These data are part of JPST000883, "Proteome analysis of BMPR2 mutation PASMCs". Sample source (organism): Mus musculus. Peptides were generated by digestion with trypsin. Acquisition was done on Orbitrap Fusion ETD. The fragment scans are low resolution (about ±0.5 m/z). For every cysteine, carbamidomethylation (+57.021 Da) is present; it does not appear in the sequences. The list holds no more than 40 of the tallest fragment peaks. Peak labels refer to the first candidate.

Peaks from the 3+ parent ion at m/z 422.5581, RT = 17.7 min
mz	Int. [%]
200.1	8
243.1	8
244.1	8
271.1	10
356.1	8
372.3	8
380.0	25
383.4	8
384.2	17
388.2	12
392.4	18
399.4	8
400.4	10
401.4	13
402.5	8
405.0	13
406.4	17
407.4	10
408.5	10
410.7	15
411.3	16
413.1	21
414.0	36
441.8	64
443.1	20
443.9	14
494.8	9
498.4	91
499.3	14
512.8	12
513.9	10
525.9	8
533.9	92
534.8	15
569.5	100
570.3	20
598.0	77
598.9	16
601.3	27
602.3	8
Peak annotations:
m/z 411.3: y3+
m/z 392.4: y6++
m/z 441.8: y7++
m/z 498.4: y8++
m/z 533.9: y9++
m/z 569.5: y10++
m/z 598.0: y11++
m/z 200.1: b3+
m/z 271.1: b4+
m/z 384.2: b5+
Best hit: AGAALVQEDHVR
Assignment confidence: almost certain
Mods: none
Elemental formula: C53H88N18O18
Precursor mass error: +0.1 ppm
Share of listed intensity explained: 54%
Specificity: one end was not made by the enzyme
Residues whose order the peaks leave open: Q7-D9, H10-R12